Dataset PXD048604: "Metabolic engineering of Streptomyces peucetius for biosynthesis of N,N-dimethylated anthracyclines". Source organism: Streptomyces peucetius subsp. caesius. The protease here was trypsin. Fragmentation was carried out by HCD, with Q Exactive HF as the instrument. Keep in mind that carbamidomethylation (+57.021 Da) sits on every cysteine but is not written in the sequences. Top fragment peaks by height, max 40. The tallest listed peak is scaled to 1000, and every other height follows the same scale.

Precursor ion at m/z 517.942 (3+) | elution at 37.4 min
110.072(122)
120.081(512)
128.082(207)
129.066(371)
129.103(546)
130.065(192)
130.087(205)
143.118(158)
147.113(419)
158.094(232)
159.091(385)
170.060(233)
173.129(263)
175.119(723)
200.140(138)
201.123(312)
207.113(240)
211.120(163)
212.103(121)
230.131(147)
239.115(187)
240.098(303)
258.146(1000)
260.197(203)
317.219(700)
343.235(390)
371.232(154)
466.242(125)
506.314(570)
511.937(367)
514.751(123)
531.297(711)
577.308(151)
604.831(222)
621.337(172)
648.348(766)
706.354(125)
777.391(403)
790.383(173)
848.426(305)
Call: QQSFGQVRN[Deamidated]AFIR
Confidence: very strong
Lower-ranked matches: none found
Explained intensity: 39%
Source protein: TerD family protein (OGH68_10700, A0ABY6I829)
Protein's organism: Streptomyces peucetius
Observed mass: 1550.804 Da
Peaks accounted for:
110.072(122) unassigned
120.081(512) F immonium
128.082(207) unassigned
129.066(371) unassigned
129.103(546) unassigned
130.065(192) unassigned
130.087(205) unassigned
143.118(158) unassigned
147.113(419) unassigned
158.094(232) y1-17
159.091(385) unassigned
170.060(233) unassigned
173.129(263) unassigned
175.119(723) y1
200.140(138) unassigned
201.123(312) unassigned
207.113(240) unassigned
211.120(163) unassigned
212.103(121) unassigned
230.131(147) unassigned
239.115(187) b2-18
240.098(303) b2-17
258.146(1000) unassigned
260.197(203) unassigned
317.219(700) unassigned
343.235(390) unassigned
371.232(154) unassigned
466.242(125) b8^2+
506.314(570) y4
511.937(367) p-18^3+
514.751(123) b9-18^2+
531.297(711) y9^2+
577.308(151) unassigned
604.831(222) y10^2+
621.337(172) y5
648.348(766) y11^2+
706.354(125) unassigned
777.391(403) unassigned
790.383(173) unassigned
848.426(305) unassigned